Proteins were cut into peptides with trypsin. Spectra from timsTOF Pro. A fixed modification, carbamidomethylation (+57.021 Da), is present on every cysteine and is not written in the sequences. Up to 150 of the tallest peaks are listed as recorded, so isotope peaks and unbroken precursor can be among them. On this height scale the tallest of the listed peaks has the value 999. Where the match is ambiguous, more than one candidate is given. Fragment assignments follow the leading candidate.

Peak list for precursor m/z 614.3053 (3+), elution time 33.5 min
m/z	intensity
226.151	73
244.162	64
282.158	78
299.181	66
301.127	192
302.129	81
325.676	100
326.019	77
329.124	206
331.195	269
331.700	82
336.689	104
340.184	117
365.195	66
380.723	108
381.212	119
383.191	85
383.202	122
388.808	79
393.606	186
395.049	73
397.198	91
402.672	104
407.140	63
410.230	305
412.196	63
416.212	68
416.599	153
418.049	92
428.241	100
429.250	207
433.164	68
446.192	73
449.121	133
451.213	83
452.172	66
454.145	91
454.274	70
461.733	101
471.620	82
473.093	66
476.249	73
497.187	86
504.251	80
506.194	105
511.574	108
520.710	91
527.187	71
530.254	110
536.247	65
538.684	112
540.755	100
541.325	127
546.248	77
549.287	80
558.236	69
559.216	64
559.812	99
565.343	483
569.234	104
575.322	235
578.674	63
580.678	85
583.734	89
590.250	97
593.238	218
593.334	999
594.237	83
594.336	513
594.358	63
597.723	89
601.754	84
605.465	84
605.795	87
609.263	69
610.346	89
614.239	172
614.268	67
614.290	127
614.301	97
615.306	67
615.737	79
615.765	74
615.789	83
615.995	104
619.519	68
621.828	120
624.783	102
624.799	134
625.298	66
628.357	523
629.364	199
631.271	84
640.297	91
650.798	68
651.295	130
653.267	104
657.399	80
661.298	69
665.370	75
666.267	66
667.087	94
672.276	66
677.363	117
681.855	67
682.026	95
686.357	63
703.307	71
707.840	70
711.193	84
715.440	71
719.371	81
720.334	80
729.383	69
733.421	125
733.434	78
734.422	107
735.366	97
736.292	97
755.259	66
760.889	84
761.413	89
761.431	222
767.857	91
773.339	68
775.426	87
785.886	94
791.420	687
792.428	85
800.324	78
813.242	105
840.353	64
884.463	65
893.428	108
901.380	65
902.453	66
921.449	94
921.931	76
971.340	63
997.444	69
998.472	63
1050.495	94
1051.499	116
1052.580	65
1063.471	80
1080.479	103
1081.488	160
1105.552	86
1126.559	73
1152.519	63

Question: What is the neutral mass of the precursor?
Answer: The calculation (m/z − 1.00728) × 3 returns 1839.894 Da.

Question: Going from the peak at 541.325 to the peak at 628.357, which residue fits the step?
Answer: The gap comes to 87.032. The residue that fits is serine (S), residue mass 87.032.

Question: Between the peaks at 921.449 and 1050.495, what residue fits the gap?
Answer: Gap of 129.046 observed, consistent with residue mass 129.043 for glutamate (E).

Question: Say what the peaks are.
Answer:
- 226.151: y2-H2O
- 244.162: y2
- 329.124: int(PAC)
- 331.195: y3
- 336.689: b6-H2O 2+
- 365.195: b3-H2O
- 381.212: b7 2+
- 383.202: b3
- 410.230: y4-H2O
- 428.241: y4
- 540.755: y9 2+
- 541.325: y5
- 565.343: a5
- 575.322: b5-H2O
- 593.334: b5
- 594.336: b5 iso1
- 610.346: y6-H2O
- 624.799: y11 2+
- 625.298: y11 2+ iso1
- 628.357: y6
- 629.364: y6 iso1
- 650.798: b11 2+
- 733.434: a7
- 761.431: b7
- 791.420: y7
- 792.428: y7 iso1
- 902.453: y8-H2O
- 921.449: b8
- 1050.495: b9
- 1051.499: b9 iso1
- 1063.471: y9-NH3
- 1080.479: y9

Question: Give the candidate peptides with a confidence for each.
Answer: ERPPLPACEYSLPSPK
Estimated confidence: 99%
Alternative assignments: none

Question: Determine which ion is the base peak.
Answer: The ion b5 accounts for m/z 593.334: the first 5 residues (ERPPL), charge 1+.

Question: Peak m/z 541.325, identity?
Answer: The peak at m/z 541.325 is y5: the last 5 residues (LPSPK), charge 1+.

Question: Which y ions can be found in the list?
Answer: y2, y3, y4, y5, y6, y7, y9 and y11.